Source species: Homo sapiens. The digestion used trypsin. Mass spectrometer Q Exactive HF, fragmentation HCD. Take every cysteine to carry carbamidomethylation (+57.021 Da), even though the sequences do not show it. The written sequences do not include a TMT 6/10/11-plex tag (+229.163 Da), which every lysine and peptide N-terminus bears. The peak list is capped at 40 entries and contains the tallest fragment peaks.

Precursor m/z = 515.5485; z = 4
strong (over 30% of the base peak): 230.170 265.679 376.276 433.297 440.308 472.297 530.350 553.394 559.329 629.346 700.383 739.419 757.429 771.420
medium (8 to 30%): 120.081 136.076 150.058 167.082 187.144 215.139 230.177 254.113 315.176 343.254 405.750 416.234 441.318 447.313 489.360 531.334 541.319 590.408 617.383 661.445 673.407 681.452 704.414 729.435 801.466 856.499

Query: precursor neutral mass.
Mass (neutral) 2058.165 Da, computed as (m/z − 1.00728) × 4.

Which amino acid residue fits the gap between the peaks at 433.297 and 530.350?
gap=97.053; residue=proline (P); residue mass=97.053

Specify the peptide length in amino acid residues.
Residues: 16.

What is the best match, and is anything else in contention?
LESPTVSTLTPSSPGK
Confidence in the match: high, 99%
Competing matches: nothing close

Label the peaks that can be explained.
y2: 433.297
y1: 376.276
y3: 530.350
b3: 559.329
cleaved tag: 230.170
y3^2: 265.679
b2: 472.297
b5: 757.429
b5-H2O: 739.419
int TL-CO: 187.144
y6: 801.466
b1: 343.254
b3-H2O: 541.319
y4: 617.383
int TL: 215.139
a5: 729.435
a3: 531.334
y5: 704.414
b6: 856.499

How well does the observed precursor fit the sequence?
With a calculated m/z of 515.5476, the error comes to +1.7 ppm.

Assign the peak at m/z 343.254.
That peak, m/z 343.254, is b1: the first residue (L), charge 1+.